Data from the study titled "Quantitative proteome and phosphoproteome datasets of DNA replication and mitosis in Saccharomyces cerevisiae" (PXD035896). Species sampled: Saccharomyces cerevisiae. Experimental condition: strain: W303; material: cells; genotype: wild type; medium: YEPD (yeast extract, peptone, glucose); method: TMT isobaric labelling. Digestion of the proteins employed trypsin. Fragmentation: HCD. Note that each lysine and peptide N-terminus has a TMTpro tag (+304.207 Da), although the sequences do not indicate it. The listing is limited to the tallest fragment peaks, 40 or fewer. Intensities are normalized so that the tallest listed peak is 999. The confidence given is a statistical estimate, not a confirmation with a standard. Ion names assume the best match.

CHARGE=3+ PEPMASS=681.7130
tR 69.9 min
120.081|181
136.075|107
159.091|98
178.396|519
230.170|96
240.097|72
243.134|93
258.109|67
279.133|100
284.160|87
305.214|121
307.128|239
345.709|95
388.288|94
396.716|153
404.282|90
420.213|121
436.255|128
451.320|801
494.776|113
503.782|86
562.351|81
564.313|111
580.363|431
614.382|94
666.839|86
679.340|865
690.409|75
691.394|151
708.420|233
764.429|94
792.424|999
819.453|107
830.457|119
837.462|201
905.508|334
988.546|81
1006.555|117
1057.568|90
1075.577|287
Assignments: 451.320 (y1 +K); 580.363 (y2 +E); 708.420 (y3 +Q); 837.462 (y4 +E); 436.255 (b1 +M); 564.313 (b2 +Q); 679.340 (b3 +D); 792.424 (b4 +L); 905.508 (b5 +L); 1006.555 (b6 +T); 562.351 (y2-H2O); 690.409 (y3-H2O); 691.394 (y3-NH3); 345.709 (y3-H2O++); 819.453 (y4-H2O); 988.546 (b6-H2O); 1075.577 (b7-H2O); 764.429 (a4); 240.097 (internal-EQ-H2O); 243.134 (internal-LE); 258.109 (internal-EQ); 305.214 (whole tag)
Call: MQDLLTSLEQEK
Conf.: 0.99
Runners-up: none
Formula: C76[13C]14H153N17[15N]4O29S
Theoretical neutral mass: 2042.1215 Da
Precursor error: -2.1 ppm
Explained intensity: 69%
Cleavages seen: 10 of 11
Neutral mass: 2042.117 Da